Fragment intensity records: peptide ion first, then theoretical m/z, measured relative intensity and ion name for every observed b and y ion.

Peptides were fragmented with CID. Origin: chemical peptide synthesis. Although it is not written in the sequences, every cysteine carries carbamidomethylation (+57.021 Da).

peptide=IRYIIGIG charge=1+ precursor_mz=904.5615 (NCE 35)
829.529 : 1000 b7
791.477 : 143 y7
716.445 : 500 b6
659.424 : 316 b5
635.376 : 31 y6
546.340 : 184 b4
472.313 : 20 y5
433.256 : 153 b3
270.192 : 51 b2

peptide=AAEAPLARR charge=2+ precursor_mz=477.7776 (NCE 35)
780.436 : 80 b8
683.431 : 20 y6
612.394 : 120 y5
553.298 : 10 b6
515.341 : 20 y4
442.259 : 50 y8(2+)
406.741 : 70 y7(2+)
402.257 : 20 y3
342.219 : 1000 y6(2+)
306.701 : 150 y5(2+)
272.124 : 80 b3
175.119 : 100 y1
143.081 : 30 b2

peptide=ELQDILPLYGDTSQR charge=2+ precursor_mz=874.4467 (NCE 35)
1377.701 : 30 y12
1262.674 : 20 y11
1149.590 : 350 y10
1085.588 : 80 b9
1036.506 : 1000 y9
939.453 : 20 y8
922.524 : 30 b8
826.369 : 80 y7
809.440 : 10 b7
753.383 : 40 y13(2+)
712.388 : 300 b6
663.306 : 140 y6
606.284 : 20 y5
599.304 : 110 b5
491.257 : 20 y4
486.219 : 30 b4
470.230 : 10 y8(2+)